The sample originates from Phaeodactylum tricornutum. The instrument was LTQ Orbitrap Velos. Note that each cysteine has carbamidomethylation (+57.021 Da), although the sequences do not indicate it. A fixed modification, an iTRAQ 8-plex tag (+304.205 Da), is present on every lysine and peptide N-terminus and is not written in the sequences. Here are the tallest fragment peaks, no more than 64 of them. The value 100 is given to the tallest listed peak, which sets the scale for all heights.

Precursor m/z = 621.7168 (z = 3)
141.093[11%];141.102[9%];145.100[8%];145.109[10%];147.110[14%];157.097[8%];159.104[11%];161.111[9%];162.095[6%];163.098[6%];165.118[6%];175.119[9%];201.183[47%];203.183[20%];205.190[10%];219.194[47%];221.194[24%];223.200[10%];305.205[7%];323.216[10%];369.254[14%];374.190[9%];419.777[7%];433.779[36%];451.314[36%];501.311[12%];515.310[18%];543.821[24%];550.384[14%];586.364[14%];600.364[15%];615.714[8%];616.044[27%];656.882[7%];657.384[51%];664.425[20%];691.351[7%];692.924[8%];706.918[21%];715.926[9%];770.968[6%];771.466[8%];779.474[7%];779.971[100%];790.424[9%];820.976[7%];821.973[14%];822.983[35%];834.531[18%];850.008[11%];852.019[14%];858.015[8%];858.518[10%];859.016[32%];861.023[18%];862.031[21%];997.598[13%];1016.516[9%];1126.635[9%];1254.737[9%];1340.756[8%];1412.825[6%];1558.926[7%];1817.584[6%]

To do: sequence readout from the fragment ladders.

From precursor m/z 621.7168 and charge 3+, the neutral mass comes to 1862.129 Da.

In the y series, reading runs from the C-terminus and begins at water plus a proton (19.018):
y1 451.314: +432.296 = K(+304.21)
y2 550.384: +99.070 = V
y3 664.425: +114.041 = N
y5 834.531: +170.106 = possibly A + V, or G + L/I (order not shown)
y6 997.598: +163.067 = Y
y7 1126.635: +129.037 = E
MH+ - last y ion: 736.50 = K(+304.21) with the terminal +304.21

Putting the steps together: KEY(170.106 Da)NVK. This is not a full sequence.

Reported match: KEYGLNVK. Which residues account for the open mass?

GL accounts for the 170.106 gap (calc. 170.106).
The whole peptide comes to 1862.139 Da, against 1862.129 measured.

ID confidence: very high, 99%
Fragment matches: y_1 (451.314), y_2 (550.384), y_3 (664.425), y_5 (834.531), y_6 (997.598), y_7 (1126.635), b_1^2+ (369.254), b_2^2+ (433.779), b_3^2+ (515.310), b_4^2+ (543.821), b_5^2+ (600.364), b_6^2+ (657.384), b_7 (1412.825), b_7^2+ (706.918), prec-H2O^3+ (615.714), prec-NH3^3+ (616.044)